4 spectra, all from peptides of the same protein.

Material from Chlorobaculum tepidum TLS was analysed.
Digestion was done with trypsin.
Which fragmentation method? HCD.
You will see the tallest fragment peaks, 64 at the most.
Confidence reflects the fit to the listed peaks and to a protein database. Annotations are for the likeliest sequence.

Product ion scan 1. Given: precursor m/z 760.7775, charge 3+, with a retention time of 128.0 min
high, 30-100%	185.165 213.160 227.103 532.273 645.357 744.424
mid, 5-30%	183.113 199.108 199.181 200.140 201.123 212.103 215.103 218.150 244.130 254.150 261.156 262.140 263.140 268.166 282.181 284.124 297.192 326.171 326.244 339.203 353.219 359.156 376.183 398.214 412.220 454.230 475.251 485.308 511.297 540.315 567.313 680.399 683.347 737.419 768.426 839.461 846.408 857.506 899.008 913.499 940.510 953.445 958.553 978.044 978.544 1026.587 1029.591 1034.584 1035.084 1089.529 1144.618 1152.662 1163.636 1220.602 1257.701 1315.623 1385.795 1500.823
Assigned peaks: {"262.140": "y2 +DK", "376.183": "y3 +N", "475.251": "y4 +V", "532.273": "y5 +G", "645.357": "y6 +I", "744.424": "y7 +V", "857.506": "y8 +I", "958.553": "y9 +T", "1029.591": "y10 +A", "1144.618": "y11 +D", "1257.701": "y12 +I", "1385.795": "y13 +K", "1500.823": "y14 +D", "899.008": "y17(2+) +PAK", "978.044": "y19(2+) +SA", "1034.584": "y20(2+) +I", "213.160": "b2 +VI", "326.244": "b3 +I", "244.130": "y2-18", "359.156": "y3-17", "185.165": "a2", "183.113": "internal IS-18", "200.140": "internal AK", "201.123": "internal IS", "297.192": "internal PAK", "412.220": "internal PAKD", "485.308": "internal KDKI", "540.315": "internal PAKDK", "978.544": "y19(2+)+i", "1035.084": "y20(2+)+i"}
First choice: VIISAPAKDKIDATIVIGVNDK
Reliability: very strong

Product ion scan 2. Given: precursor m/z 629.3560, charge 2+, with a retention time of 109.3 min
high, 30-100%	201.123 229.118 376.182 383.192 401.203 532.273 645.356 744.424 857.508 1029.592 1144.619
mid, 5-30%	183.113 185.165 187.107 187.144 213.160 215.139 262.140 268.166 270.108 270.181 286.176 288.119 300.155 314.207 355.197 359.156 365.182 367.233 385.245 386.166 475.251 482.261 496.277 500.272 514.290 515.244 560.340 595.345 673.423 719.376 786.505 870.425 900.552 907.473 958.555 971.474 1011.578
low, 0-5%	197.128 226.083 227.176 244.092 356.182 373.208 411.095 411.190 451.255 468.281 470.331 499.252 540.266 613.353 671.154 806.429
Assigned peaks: {"262.140": "y2 +DK", "376.182": "y3 +N", "475.251": "y4 +V", "532.273": "y5 +G", "645.356": "y6 +I", "744.424": "y7 +V", "857.508": "y8 +I", "958.555": "y9 +T", "1029.592": "y10 +A", "1144.619": "y11 +D", "229.118": "b2 +ID", "300.155": "b3 +A", "401.203": "b4 +T", "514.290": "b5 +I", "613.353": "b6 +V", "359.156": "y3-17", "515.244": "y5-17", "1011.578": "y10-18", "383.192": "b4-18", "496.277": "b5-18", "595.345": "b6-18", "201.123": "a2", "373.208": "a4", "185.165": "internal IV-28", "187.144": "internal TI-28", "197.128": "internal TI-18", "213.160": "internal IV", "215.139": "internal TI", "268.166": "internal ATI-18", "270.108": "internal DAT-18", "270.181": "internal VIG", "286.176": "internal ATI", "288.119": "internal DAT", "314.207": "internal TIV", "385.245": "internal ATIV", "386.166": "internal GVND"}
First choice: IDATIVIGVNDK
Reliability: very strong
Likely interfering peptide: LDENLIGGVTVK [z=2] - y6 560.340, y7 673.423, y8 786.505, y9 900.552

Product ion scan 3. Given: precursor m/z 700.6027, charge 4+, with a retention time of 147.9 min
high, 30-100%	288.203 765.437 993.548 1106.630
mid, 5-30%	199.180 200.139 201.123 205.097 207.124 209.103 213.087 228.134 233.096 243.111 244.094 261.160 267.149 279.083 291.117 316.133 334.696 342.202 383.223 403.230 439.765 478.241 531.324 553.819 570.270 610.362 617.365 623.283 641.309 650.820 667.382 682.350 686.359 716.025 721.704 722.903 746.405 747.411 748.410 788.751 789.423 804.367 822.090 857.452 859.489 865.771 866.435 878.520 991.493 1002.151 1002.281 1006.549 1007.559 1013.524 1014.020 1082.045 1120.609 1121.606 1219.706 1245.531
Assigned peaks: {"288.203": "y2 +LR", "403.230": "y3 +D", "531.324": "y4 +K", "334.696": "y5(2+) +H", "765.437": "y6 +P", "383.223": "y6(2+)", "878.520": "y7 +L", "439.765": "y7(2+)", "993.548": "y8 +D", "1106.630": "y9 +L", "553.819": "y9(2+)", "1219.706": "y10 +I", "610.362": "y10(2+)", "667.382": "y11(2+) +N", "1013.524": "y17(2+)", "1082.045": "y18(2+) +H", "721.704": "y18(3+)", "822.090": "y21(3+) +TTV", "865.771": "y22(3+) +M", "205.097": "b2 +GF", "748.410": "y6-17", "722.903": "y12-17(2+)", "200.139": "internal NI-28", "201.123": "internal TV", "209.103": "internal HA", "228.134": "internal NI", "233.096": "internal MT", "243.111": "internal QN", "244.094": "internal DQ", "342.202": "internal ILD", "478.241": "internal PHKD", "1014.020": "y17(2+)+i"}
First choice: GFMTTVHAYTNDQNILDLPHKDLR
Reliability: very strong

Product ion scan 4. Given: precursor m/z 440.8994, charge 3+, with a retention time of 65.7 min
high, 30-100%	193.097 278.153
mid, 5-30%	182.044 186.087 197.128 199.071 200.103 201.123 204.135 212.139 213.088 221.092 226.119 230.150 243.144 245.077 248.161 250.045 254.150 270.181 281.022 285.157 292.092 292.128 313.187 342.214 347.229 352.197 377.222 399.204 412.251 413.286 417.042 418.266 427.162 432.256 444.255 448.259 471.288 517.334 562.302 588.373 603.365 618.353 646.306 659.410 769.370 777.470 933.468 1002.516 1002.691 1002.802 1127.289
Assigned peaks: {"278.153": "y2 +MK", "377.222": "y3 +V", "448.259": "y4 +A", "562.302": "y5 +N", "933.468": "y8 +EEI", "646.306": "b6"}
First choice: SATKEEINAVMK
Reliability: very strong
Likely interfering peptide: GYAAGLVTK [z=2] - b2 221.092, y2 248.161, b3 292.128, y3 347.229, y5 517.334, y6 588.373, y7 659.410

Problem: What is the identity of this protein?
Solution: Glyceraldehyde-3-phosphate dehydrogenase (gapA, Q8KCE2).

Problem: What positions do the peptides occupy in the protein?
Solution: VIISAPAKDKIDATIVIGVNDK (118-139), IDATIVIGVNDK (128-139), GFMTTVHAYTNDQNILDLPHKDLR (174-197), SATKEEINAVMK (252-263).

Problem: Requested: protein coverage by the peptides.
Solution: They account for 58 of the protein's 334 residues (17%).